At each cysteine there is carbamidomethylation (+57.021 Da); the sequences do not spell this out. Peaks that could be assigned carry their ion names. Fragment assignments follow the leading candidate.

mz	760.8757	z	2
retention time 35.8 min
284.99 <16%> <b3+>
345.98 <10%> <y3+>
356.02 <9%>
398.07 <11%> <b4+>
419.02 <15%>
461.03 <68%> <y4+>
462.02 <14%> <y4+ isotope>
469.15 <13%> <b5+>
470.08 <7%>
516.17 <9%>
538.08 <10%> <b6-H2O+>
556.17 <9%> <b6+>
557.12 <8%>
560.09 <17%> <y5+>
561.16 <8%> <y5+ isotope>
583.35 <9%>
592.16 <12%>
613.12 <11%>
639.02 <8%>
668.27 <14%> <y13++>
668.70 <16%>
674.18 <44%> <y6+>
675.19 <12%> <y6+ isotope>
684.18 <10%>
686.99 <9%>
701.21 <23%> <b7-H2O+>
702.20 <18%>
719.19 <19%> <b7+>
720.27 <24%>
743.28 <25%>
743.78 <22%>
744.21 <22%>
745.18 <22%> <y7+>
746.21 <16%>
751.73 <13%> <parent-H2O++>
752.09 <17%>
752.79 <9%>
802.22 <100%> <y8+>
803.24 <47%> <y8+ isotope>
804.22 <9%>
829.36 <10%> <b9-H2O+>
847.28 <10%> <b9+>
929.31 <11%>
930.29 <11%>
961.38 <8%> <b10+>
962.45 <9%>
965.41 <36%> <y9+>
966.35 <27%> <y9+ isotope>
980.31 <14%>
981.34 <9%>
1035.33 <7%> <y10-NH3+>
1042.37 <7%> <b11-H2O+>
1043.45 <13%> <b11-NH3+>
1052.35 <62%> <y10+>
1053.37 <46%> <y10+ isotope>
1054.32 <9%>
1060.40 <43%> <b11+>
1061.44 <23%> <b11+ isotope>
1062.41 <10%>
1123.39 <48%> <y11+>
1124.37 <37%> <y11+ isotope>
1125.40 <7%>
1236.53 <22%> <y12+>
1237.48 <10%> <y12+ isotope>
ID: GQVIASYGANVN(+0.98)GNR
Certainty: 85%
Alternatives: GQVIASYGANVNGN(+0.98)R 15%
The site of the modification is ambiguous.
Mods: deamidation on N12; Molecular formula: C63H101N21O23; Theoretical neutral mass: 1519.7379 Da; Precursor mass error: -0.7 ppm; Share of listed intensity explained: 71%; Bond coverage: 11 of 14; Observed mass: 1519.737 Da

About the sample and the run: The sample material stems from Rhizobium cf. leguminosarum. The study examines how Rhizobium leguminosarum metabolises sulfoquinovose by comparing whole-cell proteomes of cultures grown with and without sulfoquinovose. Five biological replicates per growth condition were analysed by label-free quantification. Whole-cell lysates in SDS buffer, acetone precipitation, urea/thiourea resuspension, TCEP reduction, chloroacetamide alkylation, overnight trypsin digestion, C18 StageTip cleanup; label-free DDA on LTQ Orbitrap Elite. Sample conditions: material: whole cell lysate; treatment: sulfoquinovose. Proteins were digested with trypsin. The instrument was LTQ Orbitrap Elite, and the fragmentation method was CID. The fragment scans are low resolution (about ±0.5 m/z).